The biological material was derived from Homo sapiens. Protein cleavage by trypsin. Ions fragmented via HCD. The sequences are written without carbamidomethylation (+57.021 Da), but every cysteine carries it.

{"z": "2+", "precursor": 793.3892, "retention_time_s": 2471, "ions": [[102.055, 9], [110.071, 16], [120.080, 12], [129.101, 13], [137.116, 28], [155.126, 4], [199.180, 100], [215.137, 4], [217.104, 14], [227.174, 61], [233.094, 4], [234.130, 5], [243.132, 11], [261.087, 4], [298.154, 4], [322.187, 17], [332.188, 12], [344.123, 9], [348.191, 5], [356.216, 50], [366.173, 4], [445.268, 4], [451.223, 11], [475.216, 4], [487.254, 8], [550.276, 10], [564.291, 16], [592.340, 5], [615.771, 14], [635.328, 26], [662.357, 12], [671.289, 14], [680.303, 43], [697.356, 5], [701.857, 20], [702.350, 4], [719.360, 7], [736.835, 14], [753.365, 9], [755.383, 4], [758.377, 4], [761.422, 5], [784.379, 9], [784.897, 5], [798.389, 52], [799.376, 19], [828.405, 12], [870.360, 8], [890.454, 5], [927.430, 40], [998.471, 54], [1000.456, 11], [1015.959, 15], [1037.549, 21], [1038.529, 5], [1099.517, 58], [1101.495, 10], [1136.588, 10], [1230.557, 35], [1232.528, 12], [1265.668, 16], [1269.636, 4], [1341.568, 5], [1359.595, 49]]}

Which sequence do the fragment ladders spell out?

The precursor has m/z 793.3892 and charge 2+, which gives a neutral mass of 1584.764 Da.

Start at 19.018 (water plus a proton) and follow the y series from the C-terminus:
y? 564.291: +545.273 = residues not identified by this step
y? 635.328: +71.037 = A
y? 798.389: +163.061 = Y
y? 927.430: +129.041 = E
y? 998.471: +71.041 = A
y? 1099.517: +101.046 = T
y? 1230.557: +131.040 = M
y? 1359.595: +129.038 = E
Beyond the last y ion, up to the whole peptide (MH+): 226.18 = possibly L/I + L/I

Series: b; read from: N-terminus; start: a proton (1.007):
b2 227.174: +226.167 = possibly L/I + L/I
b3 356.216: +129.042 = E
b4 487.254: +131.038 = M

So far the sequence reads (226.167 Da)EMTAEYA(545.273 Da), with masses in place of the unread parts.

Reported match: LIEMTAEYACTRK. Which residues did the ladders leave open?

LI accounts for the 226.167 gap (calc. 226.168).
C(cam)TRK accounts for the 545.273 gap (calc. 545.274).
Whole peptide: calculated 1584.764 Da, measured 1584.764.

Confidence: 0.99
Matched peaks:
564.291,y4
635.328,y5
798.389,y6
927.430,y7
998.471,y8
1099.517,y9
1230.557,y10
1359.595,y11
680.303,y11^2
736.835,y12^2
227.174,b2
356.216,b3
487.254,b4
129.101,y1-H2O
671.289,y11-H2O^2
199.180,a2
784.379,precursor-H2O^2
215.137,int IE-CO
233.094,int MT
243.132,int IE
261.087,int EM
102.055,Imm-E